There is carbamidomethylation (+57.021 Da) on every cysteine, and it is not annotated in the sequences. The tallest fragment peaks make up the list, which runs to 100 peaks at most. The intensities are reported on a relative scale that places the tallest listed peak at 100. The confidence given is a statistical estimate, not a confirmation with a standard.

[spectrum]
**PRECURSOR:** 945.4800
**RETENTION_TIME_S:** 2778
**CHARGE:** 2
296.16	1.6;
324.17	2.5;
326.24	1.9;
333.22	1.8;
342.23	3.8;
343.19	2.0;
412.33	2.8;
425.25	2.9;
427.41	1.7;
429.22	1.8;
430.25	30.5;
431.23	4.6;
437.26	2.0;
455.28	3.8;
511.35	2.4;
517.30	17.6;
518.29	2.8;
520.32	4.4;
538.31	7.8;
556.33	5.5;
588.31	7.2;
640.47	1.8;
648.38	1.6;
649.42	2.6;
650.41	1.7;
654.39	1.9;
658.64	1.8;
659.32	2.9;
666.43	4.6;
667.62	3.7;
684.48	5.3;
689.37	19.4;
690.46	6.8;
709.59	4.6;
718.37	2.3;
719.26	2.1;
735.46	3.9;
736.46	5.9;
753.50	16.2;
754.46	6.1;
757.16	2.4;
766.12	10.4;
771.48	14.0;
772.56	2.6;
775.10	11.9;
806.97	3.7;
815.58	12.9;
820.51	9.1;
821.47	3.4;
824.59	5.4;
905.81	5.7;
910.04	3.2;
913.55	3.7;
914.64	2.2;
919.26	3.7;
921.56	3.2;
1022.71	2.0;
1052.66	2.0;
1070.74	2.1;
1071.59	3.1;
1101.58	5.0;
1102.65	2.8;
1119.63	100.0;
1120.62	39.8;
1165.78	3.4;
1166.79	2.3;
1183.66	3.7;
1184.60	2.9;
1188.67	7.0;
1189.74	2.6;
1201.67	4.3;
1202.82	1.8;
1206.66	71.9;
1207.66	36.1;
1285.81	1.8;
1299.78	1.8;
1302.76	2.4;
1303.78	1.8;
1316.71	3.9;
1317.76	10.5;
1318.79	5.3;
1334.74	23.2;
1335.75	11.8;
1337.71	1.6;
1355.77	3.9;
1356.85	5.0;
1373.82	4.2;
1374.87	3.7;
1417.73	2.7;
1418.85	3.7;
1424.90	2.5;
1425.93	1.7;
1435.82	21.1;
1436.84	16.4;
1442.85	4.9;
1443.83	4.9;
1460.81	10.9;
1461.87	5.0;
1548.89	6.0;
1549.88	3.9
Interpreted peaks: no ion series assigned
Candidate: no confident match
Observed mass: 1888.945 Da

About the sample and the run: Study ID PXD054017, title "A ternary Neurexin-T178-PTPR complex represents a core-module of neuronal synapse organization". Species listed for the study: Mus musculus and Rattus norvegicus. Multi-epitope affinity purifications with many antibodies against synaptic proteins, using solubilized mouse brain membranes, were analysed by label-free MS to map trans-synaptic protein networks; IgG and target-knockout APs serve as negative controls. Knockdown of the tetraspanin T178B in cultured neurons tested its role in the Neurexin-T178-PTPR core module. Sample conditions: material: brain membrane fraction; treatment: affinity purification with anti-NLGN2; method: Orbitrap Elite, CID top10. The digestion used trypsin. Expect fragment mass errors of up to 0.5 m/z.